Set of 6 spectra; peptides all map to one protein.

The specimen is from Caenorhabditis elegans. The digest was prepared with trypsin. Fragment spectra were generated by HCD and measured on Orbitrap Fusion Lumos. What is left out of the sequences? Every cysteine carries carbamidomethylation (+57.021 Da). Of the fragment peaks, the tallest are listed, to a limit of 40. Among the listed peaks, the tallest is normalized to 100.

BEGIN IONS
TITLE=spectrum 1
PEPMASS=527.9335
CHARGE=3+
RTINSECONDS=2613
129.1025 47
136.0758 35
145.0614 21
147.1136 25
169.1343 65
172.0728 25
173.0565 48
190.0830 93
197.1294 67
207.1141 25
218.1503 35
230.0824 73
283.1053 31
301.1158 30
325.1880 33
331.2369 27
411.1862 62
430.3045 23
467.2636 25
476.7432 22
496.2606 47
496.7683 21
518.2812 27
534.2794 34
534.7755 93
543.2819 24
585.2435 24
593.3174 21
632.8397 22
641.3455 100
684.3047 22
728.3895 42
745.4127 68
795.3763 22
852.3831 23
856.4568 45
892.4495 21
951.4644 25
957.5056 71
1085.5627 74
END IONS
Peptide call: DGQPVQTDSSHVIAK
Confidence in the match: high, 99%
Marked peaks: 147.1136 y1 | 218.1503 y2 | 331.2369 y3 | 430.3045 y4 | 856.4568 y8 | 957.5056 y9 | 1085.5627 y10 | 543.2819 y10^2+ | 641.3455 y12^2+ | 173.0565 b2 | 301.1158 b3 | 129.1025 y1-18 | 534.2794 y10-18^2+ | 534.7755 y10-17^2+ | 632.8397 y12-17^2+ | 283.1053 b3-18 | 145.0614 a2 | 169.1343 int. PV-28 | 197.1294 int. PV | 325.1880 int. QPV

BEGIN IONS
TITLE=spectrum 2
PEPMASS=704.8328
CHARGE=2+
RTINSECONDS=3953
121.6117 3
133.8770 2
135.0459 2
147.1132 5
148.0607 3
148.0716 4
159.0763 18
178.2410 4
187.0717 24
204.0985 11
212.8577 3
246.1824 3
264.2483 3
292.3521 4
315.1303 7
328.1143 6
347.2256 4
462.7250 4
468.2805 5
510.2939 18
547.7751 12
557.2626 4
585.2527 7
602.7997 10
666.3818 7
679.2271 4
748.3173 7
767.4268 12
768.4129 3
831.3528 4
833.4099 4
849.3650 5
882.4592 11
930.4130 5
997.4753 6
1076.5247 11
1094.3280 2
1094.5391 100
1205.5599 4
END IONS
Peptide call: DAQPDDTGVYTVK
Confidence in the match: high, 99%
Marked peaks: 147.1132 y1 | 246.1824 y2 | 347.2256 y3 | 510.2939 y4 | 666.3818 y6 | 767.4268 y7 | 882.4592 y8 | 997.4753 y9 | 1094.5391 y10 | 547.7751 y10^2+ | 187.0717 b2 | 315.1303 b3 | 1076.5247 y10-18 | 1205.5599 y11-17 | 602.7997 y11-18^2+ | 159.0763 a2 | 328.1143 int. PDD | 585.2527 int. PDDTGV

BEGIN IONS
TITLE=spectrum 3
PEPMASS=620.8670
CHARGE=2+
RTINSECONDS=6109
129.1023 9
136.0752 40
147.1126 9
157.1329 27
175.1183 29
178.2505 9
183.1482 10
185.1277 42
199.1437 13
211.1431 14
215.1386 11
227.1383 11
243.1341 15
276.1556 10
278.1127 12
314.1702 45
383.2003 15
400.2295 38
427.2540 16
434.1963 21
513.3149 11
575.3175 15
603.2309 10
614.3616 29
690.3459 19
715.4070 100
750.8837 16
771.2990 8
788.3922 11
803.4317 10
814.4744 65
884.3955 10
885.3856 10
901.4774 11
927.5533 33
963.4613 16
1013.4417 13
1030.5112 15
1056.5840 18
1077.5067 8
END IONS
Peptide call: ALELVTTIPQR
Confidence in the match: high, 99%
Marked peaks: 175.1183 y1 | 400.2295 y3 | 513.3149 y4 | 614.3616 y5 | 715.4070 y6 | 814.4744 y7 | 927.5533 y8 | 185.1277 b2 | 314.1702 b3 | 427.2540 b4 | 383.2003 y3-17 | 157.1329 a2 | 183.1482 int. IP-28 | 211.1431 int. IP | 215.1386 int. TI | 243.1341 int. LE

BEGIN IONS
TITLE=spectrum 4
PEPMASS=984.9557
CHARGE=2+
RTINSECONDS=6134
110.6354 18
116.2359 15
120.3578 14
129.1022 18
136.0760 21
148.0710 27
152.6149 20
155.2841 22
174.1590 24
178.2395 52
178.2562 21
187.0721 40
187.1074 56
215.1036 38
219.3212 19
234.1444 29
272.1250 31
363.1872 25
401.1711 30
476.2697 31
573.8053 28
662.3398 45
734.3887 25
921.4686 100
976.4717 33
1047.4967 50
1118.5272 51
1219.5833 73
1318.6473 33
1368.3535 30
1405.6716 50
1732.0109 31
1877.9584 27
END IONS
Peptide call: DVGEYSVTAANEAGEIESK
Confidence in the match: high, 99%
Marked peaks: 234.1444 y2 | 363.1872 y3 | 476.2697 y4 | 662.3398 y6 | 976.4717 y9 | 1047.4967 y10 | 1118.5272 y11 | 1219.5833 y12 | 1318.6473 y13 | 1405.6716 y14 | 215.1036 b2 | 272.1250 b3 | 401.1711 b4 | 129.1022 y1-18 | 187.1074 a2 | 187.0721 int. GE | 136.0760 immonium Y

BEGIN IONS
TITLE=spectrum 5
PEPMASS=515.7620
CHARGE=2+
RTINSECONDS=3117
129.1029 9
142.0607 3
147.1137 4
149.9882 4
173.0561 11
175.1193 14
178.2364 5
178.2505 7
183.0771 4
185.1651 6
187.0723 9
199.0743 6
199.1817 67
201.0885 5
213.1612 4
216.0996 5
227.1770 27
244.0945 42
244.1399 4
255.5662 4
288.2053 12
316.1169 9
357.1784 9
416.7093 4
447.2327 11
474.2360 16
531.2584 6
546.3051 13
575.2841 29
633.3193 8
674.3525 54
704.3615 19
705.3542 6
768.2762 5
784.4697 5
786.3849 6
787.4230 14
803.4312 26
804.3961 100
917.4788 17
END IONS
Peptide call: DGAIVTPSDR
Confidence in the match: high, 99%
Marked peaks: 175.1193 y1 | 474.2360 y4 | 575.2841 y5 | 674.3525 y6 | 787.4230 y7 | 173.0561 b2 | 244.0945 b3 | 357.1784 b4 | 216.0996 a3

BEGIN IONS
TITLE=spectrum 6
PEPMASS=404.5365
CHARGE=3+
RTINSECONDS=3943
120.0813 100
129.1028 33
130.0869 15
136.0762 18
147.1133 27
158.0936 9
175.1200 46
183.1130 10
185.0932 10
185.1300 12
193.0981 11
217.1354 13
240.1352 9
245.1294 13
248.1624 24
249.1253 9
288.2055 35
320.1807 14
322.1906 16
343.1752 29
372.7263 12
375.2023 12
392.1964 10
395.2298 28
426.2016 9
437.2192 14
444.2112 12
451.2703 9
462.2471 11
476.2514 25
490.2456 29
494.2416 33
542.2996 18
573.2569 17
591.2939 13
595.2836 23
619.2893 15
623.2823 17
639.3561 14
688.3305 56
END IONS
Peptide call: KEGEEPFFTK
Confidence in the match: high, 99%
Marked peaks: 147.1133 y1 | 248.1624 y2 | 395.2298 y3 | 542.2996 y4 | 639.3561 y5 | 320.1807 y5^2+ | 444.2112 b4 | 573.2569 b5 | 129.1028 y1-18 | 130.0869 y1-17 | 240.1352 b2-18 | 426.2016 b4-18 | 392.1964 int. PFF | 120.0813 immonium F
Likely co-fragmented peptide: RGEFETGFDR, 3+, precursor 405.19. Ions: 175.1200 y1 | 343.1752 b3 | 437.2192 y3 | 490.2456 b4 | 494.2416 y4 | 595.2836 y5 | 619.2893 b5

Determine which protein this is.
Muscle M-line assembly protein unc-89 (unc-89, O01761).